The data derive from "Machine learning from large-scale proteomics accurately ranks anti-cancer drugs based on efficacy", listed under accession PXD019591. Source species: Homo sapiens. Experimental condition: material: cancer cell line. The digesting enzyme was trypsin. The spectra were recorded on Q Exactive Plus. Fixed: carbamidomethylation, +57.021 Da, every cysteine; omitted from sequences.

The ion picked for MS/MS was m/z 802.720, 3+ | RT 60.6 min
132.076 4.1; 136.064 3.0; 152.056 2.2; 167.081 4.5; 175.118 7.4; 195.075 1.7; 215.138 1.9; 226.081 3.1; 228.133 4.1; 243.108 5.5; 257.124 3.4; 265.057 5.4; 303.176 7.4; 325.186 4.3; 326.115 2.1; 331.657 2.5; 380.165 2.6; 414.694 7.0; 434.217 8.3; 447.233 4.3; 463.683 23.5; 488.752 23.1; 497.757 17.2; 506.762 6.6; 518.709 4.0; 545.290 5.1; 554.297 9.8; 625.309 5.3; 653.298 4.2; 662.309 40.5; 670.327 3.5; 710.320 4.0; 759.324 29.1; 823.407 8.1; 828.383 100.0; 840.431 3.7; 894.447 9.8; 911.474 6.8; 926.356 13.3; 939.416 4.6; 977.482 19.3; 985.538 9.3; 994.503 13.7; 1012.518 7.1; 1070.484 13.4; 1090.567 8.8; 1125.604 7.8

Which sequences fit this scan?
QGAIYHGLATLLNQPS[Phospho]PMMQR
Match confidence: firm, 99%

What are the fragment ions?
175.12 = y1, 215.14 = int. TL, 228.13 = int. LN, 243.11 = int. NQ, 257.12 = b3, 265.06 = int. PS[Phospho], 303.18 = y2, 331.66 = y5++, 414.69 = y7-H3PO4++, 434.22 = y3, 447.23 = b9-H2O++, 463.68 = y7++, 497.76 = b10-H2O++, 506.76 = b10++, 518.71 = y8-H2O++, 554.30 = b11-H2O++, 653.30 = b6-NH3, 662.31 = y5, 670.33 = b6, 710.32 = b7-NH3, 823.41 = b8-NH3, 828.38 = y7-H3PO4, 840.43 = b8, 894.45 = b9-NH3, 911.47 = b9, 926.36 = y7, 994.50 = b10-H2O, 1012.52 = b10, 1070.48 = y9-H3PO4, 1125.60 = b11

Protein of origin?
Afadin (AFDN, P55196), residues 1092 to 1112.

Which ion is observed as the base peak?
Ion: y7-H3PO4. m/z: 828.383. Corresponds to the last 7 residues (PSPMMQR), charge 1+ after loss of phosphoric acid.

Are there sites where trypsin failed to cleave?
The peptide contains none.

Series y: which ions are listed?
y1, y2, y3, y5 and y7.